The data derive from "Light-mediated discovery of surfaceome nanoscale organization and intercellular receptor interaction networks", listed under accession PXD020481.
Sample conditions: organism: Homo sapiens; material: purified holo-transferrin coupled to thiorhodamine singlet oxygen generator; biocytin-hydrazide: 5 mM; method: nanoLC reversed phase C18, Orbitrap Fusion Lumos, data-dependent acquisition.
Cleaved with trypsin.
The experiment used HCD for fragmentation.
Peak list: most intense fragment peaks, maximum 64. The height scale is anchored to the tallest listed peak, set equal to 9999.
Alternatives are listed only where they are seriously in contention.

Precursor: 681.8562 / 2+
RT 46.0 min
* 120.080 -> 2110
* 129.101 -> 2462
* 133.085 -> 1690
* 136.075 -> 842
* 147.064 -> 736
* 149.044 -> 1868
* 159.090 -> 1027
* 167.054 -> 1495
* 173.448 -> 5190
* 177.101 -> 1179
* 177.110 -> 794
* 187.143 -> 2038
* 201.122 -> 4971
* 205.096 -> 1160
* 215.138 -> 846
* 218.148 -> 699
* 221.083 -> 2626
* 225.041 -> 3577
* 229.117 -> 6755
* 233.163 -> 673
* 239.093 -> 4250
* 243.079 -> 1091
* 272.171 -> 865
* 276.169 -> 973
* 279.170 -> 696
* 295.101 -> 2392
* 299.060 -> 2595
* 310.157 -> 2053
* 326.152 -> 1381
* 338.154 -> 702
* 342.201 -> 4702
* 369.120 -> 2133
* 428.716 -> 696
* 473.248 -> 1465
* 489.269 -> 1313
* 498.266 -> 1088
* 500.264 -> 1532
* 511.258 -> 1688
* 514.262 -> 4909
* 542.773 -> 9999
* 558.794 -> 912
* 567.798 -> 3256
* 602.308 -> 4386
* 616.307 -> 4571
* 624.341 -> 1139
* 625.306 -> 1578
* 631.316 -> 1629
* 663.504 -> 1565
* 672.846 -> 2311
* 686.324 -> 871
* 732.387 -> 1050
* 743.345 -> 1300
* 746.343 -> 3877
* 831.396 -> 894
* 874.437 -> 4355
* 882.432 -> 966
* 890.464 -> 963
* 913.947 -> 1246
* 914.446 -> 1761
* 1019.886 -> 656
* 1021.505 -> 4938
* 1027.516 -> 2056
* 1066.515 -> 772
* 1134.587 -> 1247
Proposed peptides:
- DLLFKDSAHGFL	0.99
Modifications: none
Precursor error: -0.1 ppm
Bond coverage: 10 of 11
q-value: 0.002
Species: Homo sapiens
Measured neutral mass: 1361.698 Da
Cleavage: one end was not made by the enzyme
Order not shown by the fragments: S7-A8
Explained peaks: 120.080 -> imm. F, 177.101 -> int GF-CO, 201.122 -> a2+, 205.096 -> int GF, 229.117 -> b2+, 276.169 -> int FK, 279.170 -> y2+, 342.201 -> b3+, 428.716 -> y8-H2O++, 473.248 -> y4+, 489.269 -> b4+, 511.258 -> y9++, 514.262 -> b9++, 542.773 -> b10++, 558.794 -> y10-H2O++, 567.798 -> y10++, 616.307 -> b11++, 624.341 -> y11++, 631.316 -> y6+, 672.846 -> precursor-H2O++, 732.387 -> b6+, 746.343 -> y7+, 874.437 -> y8+, 890.464 -> b8+, 1021.505 -> y9+, 1027.516 -> b9+, 1134.587 -> y10+